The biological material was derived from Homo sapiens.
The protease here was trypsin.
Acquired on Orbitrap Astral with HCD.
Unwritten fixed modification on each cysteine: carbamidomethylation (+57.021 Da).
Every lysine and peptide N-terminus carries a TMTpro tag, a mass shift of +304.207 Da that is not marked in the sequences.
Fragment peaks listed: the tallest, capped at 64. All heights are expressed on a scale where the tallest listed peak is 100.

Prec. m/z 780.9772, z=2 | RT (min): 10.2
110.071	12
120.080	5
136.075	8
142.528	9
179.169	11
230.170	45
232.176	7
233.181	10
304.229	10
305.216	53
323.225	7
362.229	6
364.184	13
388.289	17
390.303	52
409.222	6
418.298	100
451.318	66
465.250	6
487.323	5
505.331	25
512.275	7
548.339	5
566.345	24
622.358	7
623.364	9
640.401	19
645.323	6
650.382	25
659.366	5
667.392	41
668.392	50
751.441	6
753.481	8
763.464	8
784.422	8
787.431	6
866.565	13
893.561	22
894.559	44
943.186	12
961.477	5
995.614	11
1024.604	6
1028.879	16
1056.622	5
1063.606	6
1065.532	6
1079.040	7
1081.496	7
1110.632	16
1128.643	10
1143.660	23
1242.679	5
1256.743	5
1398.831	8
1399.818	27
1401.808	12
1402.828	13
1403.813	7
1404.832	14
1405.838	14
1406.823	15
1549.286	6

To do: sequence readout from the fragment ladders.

Neutral precursor mass: 1559.940 Da, from m/z 780.9772 at charge 2+.

y ladder, starting at 19.018 for water plus a proton, read from the C-terminus:
y1 451.318: +432.300 = K(+304.21)
y2 566.345: +115.027 = D
y3 667.392: +101.047 = T
y5 893.561: +226.169 = possibly L/I + L/I
y6 1056.622: +163.061 = Y
y7 1143.660: +87.038 = S
Remainder from the last y ion to MH+: 417.29 = L/I with the terminal +304.21

Start at 1.007 (a proton) and follow the b series from the N-terminus:
b1 418.298: +417.291 = L/I with the terminal +304.21
b2 505.331: +87.033 = S
b3 668.392: +163.061 = Y
b5 894.559: +226.167 = possibly L/I + L/I
b6 995.614: +101.055 = T
b7 1110.632: +115.018 = D
Subtract the last b ion from the whole peptide (MH+, less water): 432.30 = K(+304.21)

So far the sequence reads LSY[226.167 Da]TDK, with masses in place of the unread parts. Mass does not tell L from I, so L stands for either.

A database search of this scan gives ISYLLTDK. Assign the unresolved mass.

- LL: calculated 226.168, observed 226.167
Calculated mass 1559.942 Da; observed 1559.940 Da.

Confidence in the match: almost certain
Fragment annotation: 136.075 [imm Y], 305.216 [intact tag], 364.184 [internal SYL], 390.303 [a1], 418.298 [b1], 451.318 [y1], 487.323 [b2-18], 505.331 [b2], 548.339 [y2-18], 566.345 [y2], 640.401 [a3], 650.382 [b3-18], 667.392 [y3], 668.392 [b3], 763.464 [b4-18], 866.565 [a5], 893.561 [y5], 894.559 [b5], 995.614 [b6], 1056.622 [y6], 1110.632 [b7], 1143.660 [y7]